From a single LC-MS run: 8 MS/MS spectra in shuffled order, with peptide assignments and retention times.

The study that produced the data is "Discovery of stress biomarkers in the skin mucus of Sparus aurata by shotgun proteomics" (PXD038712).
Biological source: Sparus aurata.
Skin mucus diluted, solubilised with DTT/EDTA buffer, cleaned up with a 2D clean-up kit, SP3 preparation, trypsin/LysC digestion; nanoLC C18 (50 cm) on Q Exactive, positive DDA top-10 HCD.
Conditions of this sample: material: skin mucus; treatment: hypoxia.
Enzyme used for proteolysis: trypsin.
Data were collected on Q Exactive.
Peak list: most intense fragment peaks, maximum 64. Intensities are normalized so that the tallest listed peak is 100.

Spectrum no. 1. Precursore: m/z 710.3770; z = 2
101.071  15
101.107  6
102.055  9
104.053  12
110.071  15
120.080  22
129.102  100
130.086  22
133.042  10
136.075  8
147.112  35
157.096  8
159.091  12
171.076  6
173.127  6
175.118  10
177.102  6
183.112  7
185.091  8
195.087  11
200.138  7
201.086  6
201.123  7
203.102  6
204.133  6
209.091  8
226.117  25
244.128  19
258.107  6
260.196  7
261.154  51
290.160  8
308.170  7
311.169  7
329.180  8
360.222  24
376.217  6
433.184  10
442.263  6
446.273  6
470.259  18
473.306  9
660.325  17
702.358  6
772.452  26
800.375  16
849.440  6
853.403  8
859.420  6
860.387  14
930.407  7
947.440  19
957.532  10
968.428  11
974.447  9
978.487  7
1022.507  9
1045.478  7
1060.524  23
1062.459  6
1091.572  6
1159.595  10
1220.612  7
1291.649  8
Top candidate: KAELENDFIVNK (high)
Marked peaks:
mz,ion
101.11,a1
102.06,immonium E
120.08,immonium F
129.10,y1-H2O
130.09,y1-NH3
147.11,y1
183.11,b2-NH3
200.14,b2
201.09,internal AE
244.13,y2-NH3
261.15,y2
311.17,b3-H2O
329.18,b3
360.22,y3
442.26,b4
473.31,y4
800.38,b7
849.44,y7
930.41,b8-NH3
947.44,b8
978.49,y8
1060.52,b9
1091.57,y9
1159.60,b10
1220.61,y10
1291.65,y11
Likely co-fragmented peptide: TSSTADAQPAWMR/2 at m/z 711.33, with y1 175.12, y5 660.33, y7 859.42, y8 974.45, y9 1045.48
Eluted at 55.8 min

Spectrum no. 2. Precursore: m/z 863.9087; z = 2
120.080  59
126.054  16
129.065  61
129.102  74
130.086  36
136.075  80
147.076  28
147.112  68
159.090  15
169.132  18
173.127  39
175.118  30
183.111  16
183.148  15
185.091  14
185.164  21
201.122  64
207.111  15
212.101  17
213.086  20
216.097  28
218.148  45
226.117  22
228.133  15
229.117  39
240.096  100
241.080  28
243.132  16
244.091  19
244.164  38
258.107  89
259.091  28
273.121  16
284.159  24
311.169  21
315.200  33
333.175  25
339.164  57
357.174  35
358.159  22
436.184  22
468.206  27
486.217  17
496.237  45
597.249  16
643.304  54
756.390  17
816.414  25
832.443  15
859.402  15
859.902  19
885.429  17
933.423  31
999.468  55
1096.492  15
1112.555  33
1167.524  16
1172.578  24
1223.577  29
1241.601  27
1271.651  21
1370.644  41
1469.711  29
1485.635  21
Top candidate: EQVEEINELFYDAK (high)
Marked peaks:
mz,ion
120.08,immonium F
129.10,y1-H2O
130.09,y1-NH3
136.08,immonium Y
147.11,y1
201.12,y2-NH3
216.10,internal NE-CO
218.15,y2
228.13,internal QV
229.12,internal VE
240.10,b2-H2O
241.08,b2-NH3
243.13,internal EI
244.09,internal NE
258.11,b2
259.09,internal EE
333.18,y3
339.16,b3-H2O
357.17,b3
358.16,internal VEE
468.21,b4-H2O
486.22,b4
496.24,y4
597.25,b5-H2O
643.30,y5
756.39,y6
885.43,y7
999.47,y8
1112.56,y9
1223.58,y10-H2O
1241.60,y10
1370.64,y11
1469.71,y12
Eluted at 117.2 min

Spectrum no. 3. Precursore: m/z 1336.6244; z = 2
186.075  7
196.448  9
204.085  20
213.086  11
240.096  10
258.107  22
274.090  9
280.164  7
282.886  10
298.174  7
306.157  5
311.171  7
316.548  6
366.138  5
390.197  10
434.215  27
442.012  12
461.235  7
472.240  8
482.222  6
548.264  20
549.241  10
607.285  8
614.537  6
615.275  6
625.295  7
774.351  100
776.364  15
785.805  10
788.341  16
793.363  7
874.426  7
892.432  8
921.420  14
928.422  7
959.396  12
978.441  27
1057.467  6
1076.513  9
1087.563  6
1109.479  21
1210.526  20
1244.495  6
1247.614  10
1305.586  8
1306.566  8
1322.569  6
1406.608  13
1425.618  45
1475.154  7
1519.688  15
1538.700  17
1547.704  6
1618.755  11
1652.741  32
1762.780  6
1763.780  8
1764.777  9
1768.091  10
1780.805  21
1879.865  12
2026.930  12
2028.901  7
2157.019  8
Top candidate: SSTLQEFVQNLSQTMGFPQDQMR (high)
Marked peaks:
mz,ion
258.11,b3-H2O
306.16,y2
434.22,y3
472.24,internal TLQE
549.24,y4
774.35,y6
793.36,b7
874.43,b8-H2O
892.43,b8
921.42,y7
978.44,y8
1109.48,y9
1210.53,y10
1247.61,b11
1425.62,y12
1538.70,y13
1652.74,y14
1762.78,y15-H2O
1763.78,y15-NH3
1764.78,y15-NH3 iso1
1780.81,y15
1879.87,y16
2026.93,y17
Eluted at 149.9 min

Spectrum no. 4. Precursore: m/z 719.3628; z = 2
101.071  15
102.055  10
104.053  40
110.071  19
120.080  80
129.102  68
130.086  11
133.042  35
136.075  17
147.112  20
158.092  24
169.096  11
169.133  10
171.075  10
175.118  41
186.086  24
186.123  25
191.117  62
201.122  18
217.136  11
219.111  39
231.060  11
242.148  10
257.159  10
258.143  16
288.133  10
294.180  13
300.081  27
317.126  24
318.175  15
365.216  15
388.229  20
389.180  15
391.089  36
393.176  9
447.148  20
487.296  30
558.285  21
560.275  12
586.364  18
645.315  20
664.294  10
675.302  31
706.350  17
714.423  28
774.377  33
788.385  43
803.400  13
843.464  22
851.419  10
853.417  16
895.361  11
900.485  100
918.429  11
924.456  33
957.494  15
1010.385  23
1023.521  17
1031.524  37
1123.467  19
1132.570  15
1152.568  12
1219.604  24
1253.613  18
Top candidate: AFSTMGEQVVNVR (high)
Marked peaks:
mz,ion
101.07,immonium Q
102.06,immonium E
104.05,immonium M
120.08,immonium F
158.09,y1-NH3
175.12,y1
191.12,a2
219.11,b2
257.16,y2-NH3
288.13,b3-H2O
388.23,y3
389.18,b4-H2O
487.30,y4
586.36,y5
714.42,y6
843.46,y7
900.49,y8
1031.52,y9
1132.57,y10
1219.60,y11
Likely co-fragmented peptide: KVESC[Carbamidomethyl]AVPPVAVC[Carbamidomethyl]LSPADQK/3 at m/z 719.03, with y1 147.11, y5 558.29, y6 645.32, b7 774.38, y8 918.43
Eluted at 75.9 min

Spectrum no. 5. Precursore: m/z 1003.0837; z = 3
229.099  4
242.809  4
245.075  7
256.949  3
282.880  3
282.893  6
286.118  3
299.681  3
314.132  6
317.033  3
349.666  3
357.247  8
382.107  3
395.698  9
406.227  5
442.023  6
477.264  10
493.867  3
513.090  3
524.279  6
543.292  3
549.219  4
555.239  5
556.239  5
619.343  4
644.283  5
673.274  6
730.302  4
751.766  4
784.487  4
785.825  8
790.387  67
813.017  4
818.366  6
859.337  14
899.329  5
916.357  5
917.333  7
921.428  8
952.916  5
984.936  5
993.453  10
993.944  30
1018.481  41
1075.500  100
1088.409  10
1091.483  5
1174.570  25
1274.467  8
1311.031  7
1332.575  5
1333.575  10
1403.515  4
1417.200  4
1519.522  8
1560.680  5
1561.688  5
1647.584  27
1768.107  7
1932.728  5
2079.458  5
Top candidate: KADDDQGEGGDGEEDEWVGPMPSEASTAK (high)
Marked peaks:
mz,ion
229.10,internal PM
245.08,internal ED
286.12,internal GPM
314.13,internal PSE
395.70,y8^2+
406.23,y4
477.26,y5
673.27,b6
730.30,b7
790.39,y8
859.34,b8
899.33,b9-NH3
916.36,b9
917.33,b17^2+
921.43,y9
1018.48,y10
1075.50,y11
1088.41,b11
1174.57,y12
1274.47,b13
1403.52,b14
1647.58,b16
1932.73,b18
Eluted at 75.8 min

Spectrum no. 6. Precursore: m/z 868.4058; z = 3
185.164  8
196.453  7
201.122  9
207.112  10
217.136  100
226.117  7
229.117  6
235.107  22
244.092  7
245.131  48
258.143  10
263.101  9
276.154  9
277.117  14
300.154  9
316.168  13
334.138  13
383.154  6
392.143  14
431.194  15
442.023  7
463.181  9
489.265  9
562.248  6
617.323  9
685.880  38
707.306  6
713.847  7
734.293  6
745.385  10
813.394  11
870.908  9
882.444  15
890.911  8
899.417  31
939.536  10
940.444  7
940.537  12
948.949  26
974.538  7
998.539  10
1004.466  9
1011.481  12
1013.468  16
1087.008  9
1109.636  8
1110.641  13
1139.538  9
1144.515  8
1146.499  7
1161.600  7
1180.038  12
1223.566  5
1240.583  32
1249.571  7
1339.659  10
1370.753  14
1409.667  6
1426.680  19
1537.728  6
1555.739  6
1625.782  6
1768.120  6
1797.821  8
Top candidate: MLADFEVGDAQSVTQEHQQNVEK (high)
Marked peaks:
mz,ion
201.12,internal VT
217.14,a2
229.12,internal EV
235.11,internal DF-CO
244.09,internal GDA
245.13,b2
258.14,y2-H2O
263.10,internal DF
276.15,y2
277.12,internal FE
300.15,internal LAD
316.17,b3
334.14,internal ADF
392.14,internal DFE
431.19,b4
463.18,internal ADFE
489.27,y4
617.32,y5
707.31,b6
713.85,y12^2+
745.39,y6
813.39,y14^2+
870.91,y15^2+
882.44,y7
890.91,y16-NH3^2+
899.42,y16^2+
940.44,y17-NH3^2+
948.95,y17^2+
1004.47,y18-H2O^2+
1011.48,y8
1013.47,y18^2+
1087.01,y19^2+
1139.54,y9
1144.52,y20^2+
1180.04,y21^2+
1223.57,y10-NH3
1240.58,y10
1339.66,y11
1409.67,y12-NH3
1426.68,y12
1537.73,y13-NH3
1625.78,y14
1797.82,y16
Eluted at 81.9 min

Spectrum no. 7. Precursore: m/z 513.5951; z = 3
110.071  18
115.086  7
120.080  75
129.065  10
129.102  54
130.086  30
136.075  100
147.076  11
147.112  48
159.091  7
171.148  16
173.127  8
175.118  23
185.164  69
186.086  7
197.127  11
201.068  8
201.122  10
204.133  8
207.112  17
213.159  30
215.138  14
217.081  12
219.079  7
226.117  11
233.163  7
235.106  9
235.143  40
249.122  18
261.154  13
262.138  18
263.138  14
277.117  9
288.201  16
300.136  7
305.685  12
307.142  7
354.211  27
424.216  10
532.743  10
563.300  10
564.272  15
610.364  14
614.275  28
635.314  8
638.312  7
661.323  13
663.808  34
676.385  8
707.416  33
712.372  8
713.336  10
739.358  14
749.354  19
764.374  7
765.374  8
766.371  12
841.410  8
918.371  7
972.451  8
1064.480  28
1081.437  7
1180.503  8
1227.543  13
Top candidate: IVVYSLDRSDEDK (high)
Marked peaks:
mz,ion
129.10,y1-H2O
130.09,y1-NH3
136.08,immonium Y
147.11,y1
185.16,a2
213.16,b2
262.14,y2
532.74,y9^2+
614.28,y10^2+
663.81,y11^2+
713.34,y12^2+
1064.48,y9
1227.54,y10
Eluted at 50.7 min

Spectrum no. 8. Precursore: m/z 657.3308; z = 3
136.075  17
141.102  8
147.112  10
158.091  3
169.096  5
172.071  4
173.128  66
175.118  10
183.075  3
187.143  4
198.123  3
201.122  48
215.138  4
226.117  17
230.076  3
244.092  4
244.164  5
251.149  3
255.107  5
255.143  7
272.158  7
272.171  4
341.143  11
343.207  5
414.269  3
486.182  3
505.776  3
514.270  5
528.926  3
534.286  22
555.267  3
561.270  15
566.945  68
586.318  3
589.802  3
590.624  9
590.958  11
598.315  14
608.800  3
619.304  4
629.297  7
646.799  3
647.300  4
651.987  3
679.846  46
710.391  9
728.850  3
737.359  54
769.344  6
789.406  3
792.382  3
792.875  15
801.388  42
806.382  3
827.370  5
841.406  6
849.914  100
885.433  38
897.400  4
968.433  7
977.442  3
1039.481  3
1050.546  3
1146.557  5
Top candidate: SIAPQDYQGGSRPVGGGAPR (high)
Marked peaks:
mz,ion
136.08,immonium Y
141.10,internal AP-CO
158.09,y1-NH3
169.10,internal AP
172.07,internal GGG
173.13,a2
175.12,y1
198.12,internal PQ-CO
201.12,b2
226.12,internal PQ
244.09,internal QD
244.16,a3
255.14,y2-NH3
272.16,b3
272.17,y2
341.14,internal PQD
343.21,y3
505.78,y11^2+
514.27,y6
534.29,y12^2+
566.95,y17^3+
589.80,y13-NH3^2+
590.62,y18^3+
590.96,y18^3+ iso1
598.32,y13^2+
679.85,y14^2+
710.39,y8
737.36,y15^2+
792.38,y16-H2O^2+
792.88,y16-NH3^2+
801.39,y16^2+
849.91,b18^2+
885.43,y18^2+
1050.55,y12-NH3
Eluted at 36.6 min